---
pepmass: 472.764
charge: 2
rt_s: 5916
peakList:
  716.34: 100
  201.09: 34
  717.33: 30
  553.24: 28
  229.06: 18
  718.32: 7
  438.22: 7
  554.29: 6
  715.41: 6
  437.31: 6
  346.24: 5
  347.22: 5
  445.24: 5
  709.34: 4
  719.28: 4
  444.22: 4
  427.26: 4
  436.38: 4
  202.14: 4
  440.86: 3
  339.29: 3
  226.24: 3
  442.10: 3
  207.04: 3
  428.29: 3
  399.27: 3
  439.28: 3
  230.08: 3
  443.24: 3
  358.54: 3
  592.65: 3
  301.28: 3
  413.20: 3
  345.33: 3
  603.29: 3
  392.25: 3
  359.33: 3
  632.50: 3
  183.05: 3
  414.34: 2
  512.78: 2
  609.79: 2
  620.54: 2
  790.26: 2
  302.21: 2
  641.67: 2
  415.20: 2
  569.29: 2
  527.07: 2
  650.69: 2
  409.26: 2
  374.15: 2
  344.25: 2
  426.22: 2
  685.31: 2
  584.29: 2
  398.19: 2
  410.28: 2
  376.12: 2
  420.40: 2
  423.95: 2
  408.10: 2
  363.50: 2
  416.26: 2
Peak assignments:
* 226.24 = y2 +AK[Label:13C(6)15N(2)]
* 339.29 = y3 +L
* 438.22 = y4 +V
* 553.24 = y5 +D
* 716.34 = y6 +Y
* 229.06 = b2 +DL
* 790.26 = b7
* 374.15 = b3-18
* 201.09 = a2
* 554.29 = y5 isotope
* 717.33 = y6 isotope
Assignment: DLYDVLAK[Label:13C(6)15N(2)], almost certain
Mods: a heavy SILAC label on K8 | Chemical formula: C37[13C]6H69N7[15N]2O14 | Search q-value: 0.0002 | Protein's organism: Homo sapiens | Precursor neutral mass: 943.513 Da | Order not fixed by the main ion series: D1-L2

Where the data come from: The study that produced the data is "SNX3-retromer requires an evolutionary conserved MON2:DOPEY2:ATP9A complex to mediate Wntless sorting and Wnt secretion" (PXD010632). Sample organism: Homo sapiens. Protein digestion was performed with trypsin. MS2 spectra: CID, acquired on LTQ Orbitrap Velos. The fragment scans are low resolution (about ±0.5 m/z).